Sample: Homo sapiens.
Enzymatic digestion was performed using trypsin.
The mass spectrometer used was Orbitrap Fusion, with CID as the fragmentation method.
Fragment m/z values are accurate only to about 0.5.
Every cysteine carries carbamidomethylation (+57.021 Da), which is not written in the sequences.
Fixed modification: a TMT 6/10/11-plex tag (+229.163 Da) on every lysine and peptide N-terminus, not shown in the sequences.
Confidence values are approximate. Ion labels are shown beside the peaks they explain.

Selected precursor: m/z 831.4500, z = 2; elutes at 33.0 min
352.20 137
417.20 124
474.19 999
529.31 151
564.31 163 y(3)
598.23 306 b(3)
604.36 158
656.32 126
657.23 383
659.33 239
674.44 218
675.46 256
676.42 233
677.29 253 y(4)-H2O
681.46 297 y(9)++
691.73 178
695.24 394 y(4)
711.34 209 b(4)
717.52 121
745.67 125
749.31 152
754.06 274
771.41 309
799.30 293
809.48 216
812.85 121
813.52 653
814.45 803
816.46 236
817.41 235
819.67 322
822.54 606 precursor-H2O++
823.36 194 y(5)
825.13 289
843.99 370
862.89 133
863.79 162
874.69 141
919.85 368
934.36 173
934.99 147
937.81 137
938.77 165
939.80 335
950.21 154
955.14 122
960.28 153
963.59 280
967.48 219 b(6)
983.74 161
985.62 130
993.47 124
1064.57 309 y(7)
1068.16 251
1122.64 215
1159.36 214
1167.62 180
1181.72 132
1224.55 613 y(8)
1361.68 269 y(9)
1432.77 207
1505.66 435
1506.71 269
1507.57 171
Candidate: AHCIQQMTSK (very strong, 99%)
Modified residues: only the fixed ones
Elemental formula: C64[13C]8H122N18[15N]2O20S2
Error: +3.6 ppm
Share of listed intensity explained: 23%
Bond coverage: 7 of 9
Protein: Septin-5 (SEPTIN5, Q99719)
Residues: 309-318